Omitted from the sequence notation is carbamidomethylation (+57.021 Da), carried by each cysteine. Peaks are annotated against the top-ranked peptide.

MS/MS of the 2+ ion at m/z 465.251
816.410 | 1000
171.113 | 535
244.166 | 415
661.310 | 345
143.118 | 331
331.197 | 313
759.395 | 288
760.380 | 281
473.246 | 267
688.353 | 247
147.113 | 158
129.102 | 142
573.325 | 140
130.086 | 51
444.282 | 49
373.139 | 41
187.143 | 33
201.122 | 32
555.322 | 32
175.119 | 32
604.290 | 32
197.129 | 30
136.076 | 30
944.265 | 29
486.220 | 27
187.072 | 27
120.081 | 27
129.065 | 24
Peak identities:
- y1 +K, 147.113
- y2 +P, 244.166
- y3 +S, 331.197
- y4 +I, 444.282
- y5 +E, 573.325
- y6 +D, 688.353
- y7 +A, 759.395
- y8 +G, 816.410
- b2 +LG, 171.113
- b5 +ADE, 486.220
- y1-H2O, 129.102
- y1-NH3, 130.086
- a2, 143.118
- internal-GA, 129.065
- internal-AD, 187.072
- internal-IS, 201.122
- internal-GADE, 373.139
Shortlist:
1. LGADEISPK (prob. 99%)
Mods: none | Chemical formula: C40H68N10O15 | Monoisotopic mass: 928.4866 Da | Neutral mass: 928.487 Da | Order taken from the database: none

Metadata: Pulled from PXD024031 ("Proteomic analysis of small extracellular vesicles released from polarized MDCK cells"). The sample originates from Canis lupus familiaris. Experimental condition: strain: MDCK; material: small extracellular vesicles (100,000 g pellet) from conditioned medium; medium: culture medium without fetal bovine serum. The proteins were cleaved with trypsin. Acquisition was done on Q Exactive.